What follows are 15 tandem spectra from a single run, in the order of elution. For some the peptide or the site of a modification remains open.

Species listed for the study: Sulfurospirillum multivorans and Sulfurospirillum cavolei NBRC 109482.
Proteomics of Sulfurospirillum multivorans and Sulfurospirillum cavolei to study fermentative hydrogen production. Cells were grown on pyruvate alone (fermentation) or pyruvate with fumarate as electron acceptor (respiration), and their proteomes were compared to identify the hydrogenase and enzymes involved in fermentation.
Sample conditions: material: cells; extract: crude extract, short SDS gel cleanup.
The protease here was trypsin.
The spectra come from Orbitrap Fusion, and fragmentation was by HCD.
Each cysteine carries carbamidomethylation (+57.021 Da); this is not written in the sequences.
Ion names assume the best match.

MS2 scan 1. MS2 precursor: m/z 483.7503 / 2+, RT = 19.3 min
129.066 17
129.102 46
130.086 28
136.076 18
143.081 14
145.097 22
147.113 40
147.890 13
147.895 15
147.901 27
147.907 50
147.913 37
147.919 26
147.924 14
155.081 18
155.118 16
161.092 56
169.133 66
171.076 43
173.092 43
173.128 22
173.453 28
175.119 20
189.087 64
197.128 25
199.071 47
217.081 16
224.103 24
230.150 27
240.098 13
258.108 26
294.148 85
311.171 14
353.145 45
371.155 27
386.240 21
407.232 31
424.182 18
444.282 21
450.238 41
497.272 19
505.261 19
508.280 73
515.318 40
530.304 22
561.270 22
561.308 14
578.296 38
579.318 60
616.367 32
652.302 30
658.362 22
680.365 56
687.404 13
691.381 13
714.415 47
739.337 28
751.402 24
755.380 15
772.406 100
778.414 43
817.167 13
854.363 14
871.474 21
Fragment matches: 129.10 (y1-H2O), 130.09 (y1-NH3), 147.11 (y1), 161.09 (a2), 171.08 (b2-H2O), 189.09 (b2), 230.15 (y2-CH4SO), 258.11 (b3-H2O), 294.15 (y2), 386.24 (y4-CH4SO), 450.24 (y4), 561.27 (y5-NH3), 578.30 (y5), 691.38 (y6), 714.42 (y7-CH4SO), 778.41 (y7)
Peptide: TSSIQGVM(+15.99)K
Match probability: 99%
Mass error: +0.9 ppm
Explained intensity: 32%
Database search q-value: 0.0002

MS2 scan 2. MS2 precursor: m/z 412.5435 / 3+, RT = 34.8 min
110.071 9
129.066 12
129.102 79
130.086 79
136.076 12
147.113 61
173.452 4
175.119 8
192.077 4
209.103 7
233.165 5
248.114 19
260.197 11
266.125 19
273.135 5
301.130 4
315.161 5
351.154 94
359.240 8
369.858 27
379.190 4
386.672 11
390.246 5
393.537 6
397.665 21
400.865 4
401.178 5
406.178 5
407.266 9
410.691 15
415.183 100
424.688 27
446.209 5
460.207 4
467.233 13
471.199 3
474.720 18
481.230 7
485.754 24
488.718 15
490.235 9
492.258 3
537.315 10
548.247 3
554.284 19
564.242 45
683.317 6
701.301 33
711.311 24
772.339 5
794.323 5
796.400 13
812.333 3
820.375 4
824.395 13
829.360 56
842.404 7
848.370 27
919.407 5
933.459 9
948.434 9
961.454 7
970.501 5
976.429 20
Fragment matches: 110.07 (immonium H), 129.07 (b2), 129.10 (y1-H2O), 130.09 (y1-NH3), 136.08 (immonium Y), 147.11 (y1), 209.10 (AH internal), 248.11 (b3-H2O), 260.20 (y2), 266.13 (b3), 273.14 (HY-CO internal), 301.13 (HY internal), 369.86 (y8^3+), 393.54 (y9^3+), 401.18 (RED internal), 406.18 (b7-H2O^2+), 407.27 (y3), 415.18 (b7^2+), 485.75 (y7^2+), 488.72 (b8^2+), 548.25 (REDF internal), 554.28 (y8^2+), 564.24 (YRED internal), 812.33 (b7-NH3), 829.36 (b7), 948.43 (a8), 970.50 (y7), 976.43 (b8)
Peptide: GAHYREDFLK
Match probability: 99%
Mass error: -0.6 ppm
Explained intensity: 60%
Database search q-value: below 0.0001

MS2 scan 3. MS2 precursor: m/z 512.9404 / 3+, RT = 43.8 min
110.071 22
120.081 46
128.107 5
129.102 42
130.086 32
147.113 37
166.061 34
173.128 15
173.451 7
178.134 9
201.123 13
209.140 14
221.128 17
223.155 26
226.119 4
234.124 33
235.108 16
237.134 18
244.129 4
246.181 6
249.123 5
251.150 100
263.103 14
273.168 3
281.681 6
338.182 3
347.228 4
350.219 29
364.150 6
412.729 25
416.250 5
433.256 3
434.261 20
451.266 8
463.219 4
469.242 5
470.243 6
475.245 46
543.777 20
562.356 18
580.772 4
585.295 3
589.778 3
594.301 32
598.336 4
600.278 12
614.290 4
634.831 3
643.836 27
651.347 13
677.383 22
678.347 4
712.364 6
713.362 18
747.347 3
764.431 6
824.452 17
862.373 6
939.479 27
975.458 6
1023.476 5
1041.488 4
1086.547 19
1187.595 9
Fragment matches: 110.07 (immonium H), 120.08 (immonium F), 129.10 (y1-H2O), 130.09 (y1-NH3), 147.11 (y1), 173.13 (VT-CO internal), 201.12 (VT internal), 209.14 (HV-CO internal), 221.13 (TF-CO internal), 223.16 (a2), 235.11 (FD-CO internal), 237.13 (HV internal), 244.13 (DK internal), 246.18 (y2), 249.12 (TF internal), 251.15 (b2), 263.10 (FD internal), 273.17 (y5-NH3^2+), 281.68 (y5^2+), 338.18 (HVT internal), 347.23 (y3), 350.22 (b3), 364.15 (TFD internal), 412.73 (y7^2+), 416.25 (y4-H2O), 433.26 (b4-H2O), 434.26 (y4), 451.27 (b4), 463.22 (VTFD internal), 470.24 (y8^2+), 475.25 (y12^3+), 543.78 (y9^2+), 562.36 (y5), 585.30 (y10-H2O^2+), 594.30 (y10^2+), 598.34 (b5), 634.83 (y11-H2O^2+), 643.84 (y11^2+), 677.38 (y6), 712.36 (y12^2+), 713.36 (b6), 824.45 (y7), 939.48 (y8), 975.46 (b8), 1086.55 (y9), 1187.60 (y10)
Peptide: LHVTFDFDKSTVK
Match probability: 99%
Mass error: +0.6 ppm
Explained intensity: 84%
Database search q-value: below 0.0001

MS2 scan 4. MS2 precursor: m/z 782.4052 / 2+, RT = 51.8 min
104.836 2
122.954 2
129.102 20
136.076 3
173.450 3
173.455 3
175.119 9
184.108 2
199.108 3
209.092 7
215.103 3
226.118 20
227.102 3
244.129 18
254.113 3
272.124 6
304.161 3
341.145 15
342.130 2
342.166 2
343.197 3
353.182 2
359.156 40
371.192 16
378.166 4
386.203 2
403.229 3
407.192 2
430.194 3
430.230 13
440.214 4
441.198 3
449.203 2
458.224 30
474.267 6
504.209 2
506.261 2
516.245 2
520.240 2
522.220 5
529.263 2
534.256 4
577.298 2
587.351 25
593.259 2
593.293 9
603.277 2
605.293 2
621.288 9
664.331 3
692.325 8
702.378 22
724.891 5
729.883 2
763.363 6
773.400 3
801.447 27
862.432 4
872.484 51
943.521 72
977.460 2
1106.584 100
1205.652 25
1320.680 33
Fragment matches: 136.08 (immonium Y), 175.12 (y1), 215.10 (DV internal), 226.12 (b2-H2O), 227.10 (b2-NH3), 244.13 (b2), 304.16 (y2), 341.15 (b3-H2O), 342.13 (b3-NH3), 343.20 (KDV internal), 359.16 (b3), 378.17 (DVY internal), 386.20 (y3-NH3), 403.23 (y3), 430.23 (a4), 440.21 (b4-H2O), 441.20 (b4-NH3), 449.20 (DVYA internal), 458.22 (b4), 474.27 (y4), 506.26 (KDVY internal), 587.35 (y5), 593.29 (a5), 603.28 (b5-H2O), 621.29 (b5), 664.33 (a6), 692.33 (b6), 702.38 (y6), 724.89 (y13^2+), 763.36 (b7), 773.40 (p-H2O^2+), 801.45 (y7), 862.43 (b8), 872.48 (y8), 943.52 (y9), 977.46 (b9), 1106.58 (y10), 1205.65 (y11), 1320.68 (y12)
Peptide: DKDVYAAVDLAVER
Match probability: 99%
Mass error: +1.2 ppm
Explained intensity: 86%
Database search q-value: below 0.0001

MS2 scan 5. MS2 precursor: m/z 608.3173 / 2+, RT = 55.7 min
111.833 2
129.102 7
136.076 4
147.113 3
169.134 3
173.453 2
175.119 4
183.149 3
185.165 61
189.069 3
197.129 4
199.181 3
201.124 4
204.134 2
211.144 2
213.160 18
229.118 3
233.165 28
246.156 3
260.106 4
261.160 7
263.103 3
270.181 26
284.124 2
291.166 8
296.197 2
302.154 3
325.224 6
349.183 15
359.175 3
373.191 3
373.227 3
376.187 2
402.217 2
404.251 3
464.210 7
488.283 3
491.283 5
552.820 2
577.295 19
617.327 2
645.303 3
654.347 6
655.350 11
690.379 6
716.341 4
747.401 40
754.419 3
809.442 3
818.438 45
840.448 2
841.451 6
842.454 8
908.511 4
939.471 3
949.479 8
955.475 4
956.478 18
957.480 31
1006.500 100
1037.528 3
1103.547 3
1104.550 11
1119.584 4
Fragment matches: 129.10 (y1-H2O), 136.08 (immonium Y), 147.11 (y1), 204.13 (y2), 233.17 (a2), 261.16 (b2), 291.17 (y3), 376.19 (b3), 404.25 (y4), 491.28 (y5), 654.35 (y6), 840.45 (y8), 955.48 (y9)
Peptide: LFDSVYSLSGK
Match probability: 90%
Mass error: +1.4 ppm
Explained intensity: 13%
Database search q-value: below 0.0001

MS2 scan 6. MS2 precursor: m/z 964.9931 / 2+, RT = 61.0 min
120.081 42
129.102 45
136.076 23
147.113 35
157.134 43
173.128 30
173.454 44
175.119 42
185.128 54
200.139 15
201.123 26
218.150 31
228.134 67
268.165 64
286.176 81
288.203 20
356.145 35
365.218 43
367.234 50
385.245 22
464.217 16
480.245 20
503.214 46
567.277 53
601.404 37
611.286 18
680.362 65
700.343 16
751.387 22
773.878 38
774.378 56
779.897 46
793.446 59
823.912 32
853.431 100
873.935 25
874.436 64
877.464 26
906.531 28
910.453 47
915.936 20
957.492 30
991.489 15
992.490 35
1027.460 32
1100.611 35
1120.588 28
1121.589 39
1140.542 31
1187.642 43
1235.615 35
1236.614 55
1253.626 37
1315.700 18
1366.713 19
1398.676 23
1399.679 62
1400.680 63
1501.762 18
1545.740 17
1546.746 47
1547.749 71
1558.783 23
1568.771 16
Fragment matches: 120.08 (immonium F), 136.08 (immonium Y), 157.13 (a2), 175.12 (y1), 185.13 (b2), 268.17 (b3-H2O), 286.18 (b3), 288.20 (y2), 367.23 (b4-H2O), 385.25 (b4), 601.40 (y5), 991.49 (y8)
Peptide: AITVFYDKDCDLSIIR
Match probability: 90%
Mass error: +0.2 ppm
Explained intensity: 20%
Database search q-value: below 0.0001

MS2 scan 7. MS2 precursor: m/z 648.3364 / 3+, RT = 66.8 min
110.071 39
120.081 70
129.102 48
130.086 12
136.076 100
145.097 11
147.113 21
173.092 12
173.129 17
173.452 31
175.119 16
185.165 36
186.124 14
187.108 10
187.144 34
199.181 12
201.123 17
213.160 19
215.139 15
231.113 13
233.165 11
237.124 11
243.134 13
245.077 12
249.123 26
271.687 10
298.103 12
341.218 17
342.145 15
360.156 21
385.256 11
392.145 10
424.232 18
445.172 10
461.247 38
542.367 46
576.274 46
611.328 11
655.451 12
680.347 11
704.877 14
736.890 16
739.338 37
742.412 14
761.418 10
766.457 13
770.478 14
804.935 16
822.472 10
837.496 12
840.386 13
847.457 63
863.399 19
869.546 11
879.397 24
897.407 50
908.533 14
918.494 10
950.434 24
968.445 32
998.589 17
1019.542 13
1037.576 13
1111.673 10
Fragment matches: 110.07 (immonium H), 120.08 (immonium F), 175.12 (y1), 385.26 (y3), 742.41 (y6), 968.45 (b9-H2O)
Peptide: HTVASEFDVSKLEDLPR
Match probability: 60%

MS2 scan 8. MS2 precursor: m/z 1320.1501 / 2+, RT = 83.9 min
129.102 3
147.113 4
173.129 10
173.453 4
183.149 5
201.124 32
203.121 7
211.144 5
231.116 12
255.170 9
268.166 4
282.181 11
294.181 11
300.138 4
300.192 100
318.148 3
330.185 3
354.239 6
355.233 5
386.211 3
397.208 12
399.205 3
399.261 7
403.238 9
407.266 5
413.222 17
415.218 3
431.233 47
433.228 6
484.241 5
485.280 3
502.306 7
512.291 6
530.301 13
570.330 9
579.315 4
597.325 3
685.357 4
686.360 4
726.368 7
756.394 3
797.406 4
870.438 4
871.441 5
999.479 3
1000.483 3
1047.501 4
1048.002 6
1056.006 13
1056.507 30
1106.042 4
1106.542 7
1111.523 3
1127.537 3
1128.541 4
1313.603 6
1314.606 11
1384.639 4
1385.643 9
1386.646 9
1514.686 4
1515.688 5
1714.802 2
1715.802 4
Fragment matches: 129.10 (y1-H2O), 147.11 (y1), 173.13 (a2), 183.15 (PL-CO internal), 201.12 (b2), 203.12 (VM-CO internal), 211.14 (PL internal), 231.12 (VM internal), 268.17 (PLG internal), 282.18 (b3-H2O), 294.18 (y2), 300.19 (b3), 330.19 (VMV internal), 397.21 (PLGE internal), 403.24 (a4), 407.27 (y3), 413.22 (b4-H2O), 431.23 (b4), 484.24 (PLGES internal), 502.31 (a5), 512.29 (b5-H2O), 530.30 (b5), 570.33 (y4), 597.33 (PLGESL internal), 685.36 (y5), 756.39 (y6), 870.44 (y7), 999.48 (y8), 1000.48 (y8 13C), 1127.54 (y9), 1128.54 (y9 13C), 1313.60 (y11), 1384.64 (y12)
Peptide: SLVMVPLGESLEAGEQENADYLFK
Match probability: 99%
Mass error: +0.8 ppm
Explained intensity: 66%
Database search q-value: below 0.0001

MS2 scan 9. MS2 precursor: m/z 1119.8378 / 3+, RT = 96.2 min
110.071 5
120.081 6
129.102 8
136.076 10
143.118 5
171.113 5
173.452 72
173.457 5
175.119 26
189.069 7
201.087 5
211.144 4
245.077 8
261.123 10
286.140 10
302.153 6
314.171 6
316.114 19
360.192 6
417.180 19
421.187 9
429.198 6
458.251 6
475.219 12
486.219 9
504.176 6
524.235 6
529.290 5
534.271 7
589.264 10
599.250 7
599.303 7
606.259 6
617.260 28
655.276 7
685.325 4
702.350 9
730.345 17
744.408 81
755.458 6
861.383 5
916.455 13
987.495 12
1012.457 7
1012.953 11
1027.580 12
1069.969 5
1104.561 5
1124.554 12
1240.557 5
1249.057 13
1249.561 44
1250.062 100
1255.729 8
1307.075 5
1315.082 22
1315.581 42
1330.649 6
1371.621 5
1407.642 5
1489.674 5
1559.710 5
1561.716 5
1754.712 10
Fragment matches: 110.07 (immonium H), 120.08 (immonium F), 136.08 (immonium Y), 175.12 (y1), 189.07 (b2), 286.14 (GLD internal), 302.15 (b3), 314.17 (EAI internal), 316.11 (DEA internal), 360.19 (PYV internal), 417.18 (b4), 421.19 (y3), 429.20 (LDEA internal), 475.22 (PYVD internal), 534.27 (y4), 589.26 (a6), 599.25 (b6-H2O), 606.26 (PYVDM internal), 617.26 (b6), 702.35 (a7), 730.35 (b7), 744.41 (y6), 861.38 (b8), 916.46 (y8), 987.50 (y9), 1124.55 (y10), 1249.06 (y22^2+), 1559.71 (y14)
Peptide: MGLDEAIMPYVDMANFACGFHAGDPLIMDR
Match probability: 90%
Mass error: +3.5 ppm
Explained intensity: 44%
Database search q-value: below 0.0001

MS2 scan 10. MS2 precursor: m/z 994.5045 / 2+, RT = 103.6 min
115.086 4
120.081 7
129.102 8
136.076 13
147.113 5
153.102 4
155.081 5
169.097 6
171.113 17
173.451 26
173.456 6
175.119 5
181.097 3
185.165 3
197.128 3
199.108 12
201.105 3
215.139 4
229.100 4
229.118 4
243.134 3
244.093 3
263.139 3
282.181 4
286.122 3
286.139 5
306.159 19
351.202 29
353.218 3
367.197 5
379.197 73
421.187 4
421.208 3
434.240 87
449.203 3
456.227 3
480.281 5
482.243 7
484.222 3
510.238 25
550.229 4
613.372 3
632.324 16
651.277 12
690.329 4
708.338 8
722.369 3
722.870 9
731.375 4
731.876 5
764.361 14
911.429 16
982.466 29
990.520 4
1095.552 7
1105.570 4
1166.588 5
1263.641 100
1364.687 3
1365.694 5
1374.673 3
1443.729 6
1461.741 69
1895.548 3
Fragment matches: 120.08 (immonium F), 155.08 (GP internal), 169.10 (PA internal), 171.11 (IG internal), 175.12 (y1), 181.10 (PT-H2O internal), 197.13 (LT-H2O internal), 199.11 (PT internal), 201.11 (PM-CO internal), 215.14 (LT internal), 229.10 (PM internal), 282.18 (PAI internal), 286.12 (GPM internal), 306.16 (y2), 353.22 (PAIA internal), 367.20 (PTPA internal), 379.20 (b4-NH3), 421.19 (y3), 480.28 (PTPAI internal), 510.24 (b5-NH3), 550.23 (y4), 613.37 (PAIAFL internal), 632.32 (y11^2+), 651.28 (y5), 708.34 (b7-NH3), 722.37 (y13-H2O^2+), 731.38 (y13^2+), 731.88 (y13^2+ 13C), 764.36 (y6), 911.43 (y7), 982.47 (y8), 1095.55 (y9), 1166.59 (y10), 1263.64 (y11), 1364.69 (y12), 1365.69 (y12 13C), 1443.73 (y13-H2O), 1461.74 (y13)
Peptide: QIGPMPTPAIAFLTEDMR
Match probability: 99%
Mass error: +1.9 ppm
Explained intensity: 68%
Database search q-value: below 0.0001

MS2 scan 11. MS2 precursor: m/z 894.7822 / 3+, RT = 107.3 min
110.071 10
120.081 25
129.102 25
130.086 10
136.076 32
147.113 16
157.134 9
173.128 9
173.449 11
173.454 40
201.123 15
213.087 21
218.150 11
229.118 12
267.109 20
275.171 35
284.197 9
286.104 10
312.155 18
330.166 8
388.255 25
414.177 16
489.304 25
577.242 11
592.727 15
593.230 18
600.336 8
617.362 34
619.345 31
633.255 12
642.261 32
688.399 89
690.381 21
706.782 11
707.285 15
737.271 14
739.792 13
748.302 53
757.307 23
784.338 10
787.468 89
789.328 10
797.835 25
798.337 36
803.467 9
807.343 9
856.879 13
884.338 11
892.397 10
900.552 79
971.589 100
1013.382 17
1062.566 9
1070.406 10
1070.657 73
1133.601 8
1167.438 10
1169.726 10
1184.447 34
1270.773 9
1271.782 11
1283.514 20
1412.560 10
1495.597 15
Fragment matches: 110.07 (immonium H), 120.08 (immonium F), 129.10 (y1-H2O), 130.09 (y1-NH3), 136.08 (immonium Y), 147.11 (y1), 201.12 (y2-NH3), 218.15 (y2), 229.12 (VE internal), 267.11 (b2), 275.17 (y3), 284.20 (VAI internal), 312.16 (VET-H2O internal), 330.17 (VET internal), 388.26 (y4), 414.18 (b3), 489.30 (y5), 577.24 (b4), 592.73 (b9^2+), 593.23 (b9^2+ 13C), 600.34 (y6-NH3), 617.36 (y6), 633.26 (b10-H2O^2+), 642.26 (b10^2+), 688.40 (y7), 706.78 (b11^2+), 707.29 (b11^2+ 13C), 737.27 (b5), 748.30 (b12-H2O^2+), 757.31 (b12^2+), 787.47 (y8), 797.84 (b13-H2O^2+), 798.34 (b13-H2O^2+ 13C), 884.34 (b6), 900.55 (y9), 971.59 (y10), 1013.38 (b7), 1070.41 (b8), 1070.66 (y11), 1169.73 (y12), 1184.45 (b9), 1270.77 (y13), 1271.78 (y13 13C), 1283.51 (b10), 1412.56 (b11), 1495.60 (b12-H2O)
Peptide: EHFYCFEGNVETVVAIVAQTIGAK
Match probability: 98%
Mass error: +3.3 ppm
Explained intensity: 83%
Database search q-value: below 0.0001

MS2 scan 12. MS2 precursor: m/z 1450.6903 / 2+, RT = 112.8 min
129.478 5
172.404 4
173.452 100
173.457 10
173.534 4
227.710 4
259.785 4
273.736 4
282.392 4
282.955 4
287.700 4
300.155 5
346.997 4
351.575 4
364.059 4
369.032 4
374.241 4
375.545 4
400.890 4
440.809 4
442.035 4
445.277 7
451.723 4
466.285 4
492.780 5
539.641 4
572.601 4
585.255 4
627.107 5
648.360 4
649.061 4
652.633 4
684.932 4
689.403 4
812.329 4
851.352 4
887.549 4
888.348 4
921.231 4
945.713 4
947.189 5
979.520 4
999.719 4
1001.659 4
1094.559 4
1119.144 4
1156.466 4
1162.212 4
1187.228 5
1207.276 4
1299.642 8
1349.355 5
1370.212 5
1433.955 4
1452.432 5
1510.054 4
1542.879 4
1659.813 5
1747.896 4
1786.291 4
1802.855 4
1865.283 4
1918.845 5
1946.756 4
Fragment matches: 300.16 (b3), 374.24 (y3), 445.28 (y4), 979.52 (y10), 1802.86 (y18)
Peptide: EAVFYGTGTTAGSNVFGFDGAYTAAAINK
Match probability: 60%

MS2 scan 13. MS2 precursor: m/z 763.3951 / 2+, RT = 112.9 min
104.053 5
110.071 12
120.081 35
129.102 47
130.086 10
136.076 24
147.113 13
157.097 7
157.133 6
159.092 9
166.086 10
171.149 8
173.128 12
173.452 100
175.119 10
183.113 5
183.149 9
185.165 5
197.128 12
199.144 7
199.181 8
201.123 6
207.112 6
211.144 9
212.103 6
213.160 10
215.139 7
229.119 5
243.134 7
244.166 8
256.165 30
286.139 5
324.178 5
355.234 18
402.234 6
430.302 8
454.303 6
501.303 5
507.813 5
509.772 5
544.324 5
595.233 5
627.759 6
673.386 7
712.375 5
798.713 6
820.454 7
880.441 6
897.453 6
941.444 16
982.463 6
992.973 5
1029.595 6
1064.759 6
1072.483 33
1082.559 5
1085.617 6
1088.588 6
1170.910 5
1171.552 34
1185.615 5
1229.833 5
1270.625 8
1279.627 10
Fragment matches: 104.05 (immonium M), 110.07 (immonium H), 129.10 (a2), 157.10 (b2), 175.12 (y1), 256.17 (b3), 355.23 (b4), 454.30 (b5), 712.38 (y6), 941.44 (y8), 1072.48 (y9), 1171.55 (y10), 1270.63 (y11)
Peptide: GVVVVMNDEIHSAR
Match probability: 99%
Mass error: +2.5 ppm
Explained intensity: 32%
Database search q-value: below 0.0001

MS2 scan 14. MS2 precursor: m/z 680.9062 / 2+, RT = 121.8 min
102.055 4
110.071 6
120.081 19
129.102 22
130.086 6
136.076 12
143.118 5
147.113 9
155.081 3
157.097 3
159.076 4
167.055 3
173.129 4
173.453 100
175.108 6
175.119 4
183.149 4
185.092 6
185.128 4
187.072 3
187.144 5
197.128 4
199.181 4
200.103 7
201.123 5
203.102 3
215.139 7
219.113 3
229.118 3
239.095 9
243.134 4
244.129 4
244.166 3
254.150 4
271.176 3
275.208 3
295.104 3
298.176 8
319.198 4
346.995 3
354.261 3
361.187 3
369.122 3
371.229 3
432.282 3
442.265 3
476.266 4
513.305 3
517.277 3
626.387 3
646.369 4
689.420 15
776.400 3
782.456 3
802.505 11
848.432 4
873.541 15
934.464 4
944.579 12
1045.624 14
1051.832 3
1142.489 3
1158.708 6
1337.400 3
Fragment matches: 129.10 (y1-H2O), 130.09 (y1-NH3), 147.11 (y1), 175.11 (a2), 185.09 (b2-H2O), 203.10 (b2), 244.13 (TAA internal), 298.18 (b3-H2O), 319.20 (y3), 371.23 (ISAV internal), 432.28 (y4), 689.42 (y7), 802.51 (y8), 873.54 (y9), 944.58 (y10), 1045.62 (y11), 1158.71 (y12)
Peptide: TTLTAAISAVLATK
Match probability: 99%
Mass error: +0.4 ppm
Explained intensity: 33%
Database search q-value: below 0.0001

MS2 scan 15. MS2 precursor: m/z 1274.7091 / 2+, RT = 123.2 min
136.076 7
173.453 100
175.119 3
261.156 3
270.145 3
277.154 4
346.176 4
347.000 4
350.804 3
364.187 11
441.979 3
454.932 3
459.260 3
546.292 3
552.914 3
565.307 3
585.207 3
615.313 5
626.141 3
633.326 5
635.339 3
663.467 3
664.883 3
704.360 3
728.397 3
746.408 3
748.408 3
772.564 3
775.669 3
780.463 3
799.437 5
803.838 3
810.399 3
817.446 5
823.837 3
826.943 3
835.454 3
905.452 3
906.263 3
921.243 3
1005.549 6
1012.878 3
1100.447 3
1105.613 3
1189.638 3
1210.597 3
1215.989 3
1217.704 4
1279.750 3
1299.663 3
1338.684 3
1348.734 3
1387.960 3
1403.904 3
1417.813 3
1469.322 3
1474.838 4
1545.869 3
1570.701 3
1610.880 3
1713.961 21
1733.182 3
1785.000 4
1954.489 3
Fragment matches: 136.08 (immonium Y), 346.18 (b3-H2O), 364.19 (b3), 459.26 (b4-H2O), 546.29 (b5-H2O), 633.33 (b6-H2O), 746.41 (b7-H2O), 817.45 (b8-H2O), 835.45 (b8), 1005.55 (y9), 1217.70 (y11), 1417.81 (y13), 1474.84 (y14), 1545.87 (y15), 1713.96 (y17), 1785.00 (y18)
Peptide: SLYISSLAPAAGSLIVAMGIMELLK
Match probability: 90%
Mass error: -0.8 ppm
Explained intensity: 27%
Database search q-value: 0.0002